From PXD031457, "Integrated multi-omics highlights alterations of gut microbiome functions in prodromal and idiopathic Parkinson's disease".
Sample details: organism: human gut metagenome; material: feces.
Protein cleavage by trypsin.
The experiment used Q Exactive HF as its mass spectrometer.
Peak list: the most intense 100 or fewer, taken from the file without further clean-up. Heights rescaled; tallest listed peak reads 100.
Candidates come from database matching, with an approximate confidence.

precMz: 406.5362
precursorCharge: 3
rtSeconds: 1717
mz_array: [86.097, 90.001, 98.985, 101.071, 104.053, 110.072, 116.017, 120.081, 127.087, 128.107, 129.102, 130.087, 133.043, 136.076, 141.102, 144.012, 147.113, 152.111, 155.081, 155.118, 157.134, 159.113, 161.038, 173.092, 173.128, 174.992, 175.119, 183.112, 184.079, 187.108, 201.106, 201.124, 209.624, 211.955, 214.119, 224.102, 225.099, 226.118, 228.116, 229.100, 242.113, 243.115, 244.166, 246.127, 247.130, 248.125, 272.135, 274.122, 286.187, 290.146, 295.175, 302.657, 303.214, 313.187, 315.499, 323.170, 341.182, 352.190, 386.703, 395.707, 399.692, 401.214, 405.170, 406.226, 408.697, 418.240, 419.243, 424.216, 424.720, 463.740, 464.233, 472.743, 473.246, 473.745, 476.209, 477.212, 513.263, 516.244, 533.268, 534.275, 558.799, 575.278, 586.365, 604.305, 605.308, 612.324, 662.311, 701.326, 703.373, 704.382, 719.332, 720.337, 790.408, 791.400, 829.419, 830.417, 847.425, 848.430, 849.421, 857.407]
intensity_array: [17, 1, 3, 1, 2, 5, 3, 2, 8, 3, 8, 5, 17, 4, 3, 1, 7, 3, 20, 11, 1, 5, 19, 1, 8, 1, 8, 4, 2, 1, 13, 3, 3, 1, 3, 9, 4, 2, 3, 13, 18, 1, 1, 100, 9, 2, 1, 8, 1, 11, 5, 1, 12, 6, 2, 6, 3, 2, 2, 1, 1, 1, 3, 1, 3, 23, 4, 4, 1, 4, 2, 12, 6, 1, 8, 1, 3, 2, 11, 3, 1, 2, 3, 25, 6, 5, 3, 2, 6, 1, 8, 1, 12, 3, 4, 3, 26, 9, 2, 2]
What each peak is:
147.113  y1 +K
303.214  y2 +R
152.111  y2^2
418.240  y3 +D
209.624  y3^2
533.268  y4 +D
604.305  y5 +A
302.657  y5^2
703.373  y6 +V
352.190  y6^2
790.408  y7 +S
395.707  y7^2
847.425  y8 +G
424.216  y8^2
472.743  y9^2 +P
315.499  y9^3
274.122  b2 +C[Carbamidomethyl]I
129.102  y1-18
130.087  y1-17
286.187  y2-17
401.214  y3-17
516.244  y4-17
386.703  y7-18^2
829.419  y8-18
463.740  y9-18^2
464.233  y9-17^2
133.043  a1
246.127  a2
127.087  internal PG-28
155.081  internal PG
159.113  internal SV-28
187.108  internal SV
224.102  internal PGS-18
242.113  internal PGS
272.135  internal DR
341.182  internal PGSV
86.097  immonium L/I
243.115  internal PGS isotope
247.130  a2 isotope
419.243  y3 isotope
424.720  y8^2 isotope
473.246  y9^2 isotope
473.745  y9^2 2nd isotope
534.275  y4 isotope
605.308  y5 isotope
704.382  y6 isotope
830.417  y8-18 isotope
848.430  y8 isotope
Matches:
#1 C[Carbamidomethyl]IPGSVADDRK 99%
Formula: C49H84N16O18S
Theoretical neutral mass: 1216.5870 Da
Error: -0.2 ppm
Neutral mass: 1216.587 Da
Peptide ends: one end was not made by the enzyme
Order not fixed by the main ion series: C1-I2